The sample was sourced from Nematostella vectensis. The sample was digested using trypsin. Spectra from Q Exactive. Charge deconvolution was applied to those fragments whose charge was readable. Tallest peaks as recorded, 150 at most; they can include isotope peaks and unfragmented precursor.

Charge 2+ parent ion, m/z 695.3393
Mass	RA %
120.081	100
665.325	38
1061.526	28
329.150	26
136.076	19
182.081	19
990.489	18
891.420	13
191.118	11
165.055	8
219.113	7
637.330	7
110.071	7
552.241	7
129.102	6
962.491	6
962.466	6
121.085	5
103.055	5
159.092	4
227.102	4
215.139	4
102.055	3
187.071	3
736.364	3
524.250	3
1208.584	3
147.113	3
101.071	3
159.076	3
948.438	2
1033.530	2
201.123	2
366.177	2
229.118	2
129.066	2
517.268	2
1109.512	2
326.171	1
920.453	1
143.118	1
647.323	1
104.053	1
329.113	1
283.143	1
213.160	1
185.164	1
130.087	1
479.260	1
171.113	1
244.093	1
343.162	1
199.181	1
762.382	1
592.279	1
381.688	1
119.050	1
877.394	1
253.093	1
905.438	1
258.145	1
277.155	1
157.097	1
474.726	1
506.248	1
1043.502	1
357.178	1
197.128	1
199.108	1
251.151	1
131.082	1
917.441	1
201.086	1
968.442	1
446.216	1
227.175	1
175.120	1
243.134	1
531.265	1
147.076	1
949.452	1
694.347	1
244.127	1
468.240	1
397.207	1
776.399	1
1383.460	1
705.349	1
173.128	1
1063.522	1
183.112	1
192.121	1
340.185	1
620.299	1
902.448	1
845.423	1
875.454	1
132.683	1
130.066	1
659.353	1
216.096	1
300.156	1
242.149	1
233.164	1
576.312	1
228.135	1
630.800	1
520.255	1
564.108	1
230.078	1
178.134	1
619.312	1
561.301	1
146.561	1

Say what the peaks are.
102.055: Imm-E; 110.071: Imm-H; 120.081: Imm-F; 121.085: Imm-F M+1; 136.076: Imm-Y; 143.118: int VA-CO; 159.076: a(2); 171.113: int VA; 182.081: y(1); 187.071: b(2); 191.118: int AF-CO; 192.121: int AF-CO M+1; 199.108: int PE-CO; 201.123: int LD-CO; 215.139: int EL-CO; 219.113: int AF; 227.102: int PE; 229.118: int LD; 243.134: int EL; 251.151: int HL; 253.093: int DH; 300.156: b(3); 326.171: int PEV; 329.150: y(2); 340.185: int LPE; 366.177: int LDH; 381.688: b(7) 2+; 397.207: int PEVA; 446.216: b(8) 2+; 479.260: int LDHL; 524.250: a(5); 531.265: b(10) 2+; 552.241: b(5); 637.330: a(6); 665.325: b(6); 762.382: b(7); 891.420: b(8); 962.491: a(9); 990.489: b(9); 1033.530: a(10); 1061.526: b(10); 1208.584: b(11)

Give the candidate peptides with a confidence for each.
GELDHLPEVAFY
ID confidence: confident
Runners-up: none

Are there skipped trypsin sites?
No, none.